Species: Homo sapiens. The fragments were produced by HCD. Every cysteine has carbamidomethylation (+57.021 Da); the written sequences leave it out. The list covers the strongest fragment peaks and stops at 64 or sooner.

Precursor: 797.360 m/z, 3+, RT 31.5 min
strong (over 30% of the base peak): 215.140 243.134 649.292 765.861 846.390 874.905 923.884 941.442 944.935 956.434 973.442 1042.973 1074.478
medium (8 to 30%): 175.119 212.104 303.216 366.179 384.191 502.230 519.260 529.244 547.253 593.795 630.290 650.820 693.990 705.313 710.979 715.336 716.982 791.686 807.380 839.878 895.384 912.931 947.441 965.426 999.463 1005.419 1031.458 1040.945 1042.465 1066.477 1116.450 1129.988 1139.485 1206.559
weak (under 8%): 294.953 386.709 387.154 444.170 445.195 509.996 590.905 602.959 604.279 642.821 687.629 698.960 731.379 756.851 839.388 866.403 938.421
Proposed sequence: LESDGPNM(ox)TENGLEDESRPQR
Match confidence: firm, 99%
Modifications: oxidation on M8; Chemical formula: C94H152N30O41S; Bonds covered: 10 of 20; From protein: RNA-binding protein FXR2 (FXR2, P51116); Position in protein: 564-584; Order not fixed by the main ion series: L1-E2, S3-D4, P6-N7, G12-D15, E16-Q20
Peak assignments:
mz,ion
175.12,y1
215.14,a2
243.13,b2
386.71,y6²⁺
445.20,b4
593.80,y10²⁺
650.82,y11²⁺
715.34,y12²⁺
756.85,y13-H2O²⁺
765.86,y13²⁺
791.69,parent-NH3³⁺
807.38,y14-CH4SO²⁺
839.39,y14²⁺
912.93,y16-CH4SO²⁺
941.44,y17-CH4SO²⁺
944.94,y16²⁺
973.44,y17²⁺
999.46,y8-NH3
1042.47,y19-CH4SO²⁺
1042.97,y19-CH4SO²⁺ M+1
1074.48,y19²⁺
1129.99,y20-H2O²⁺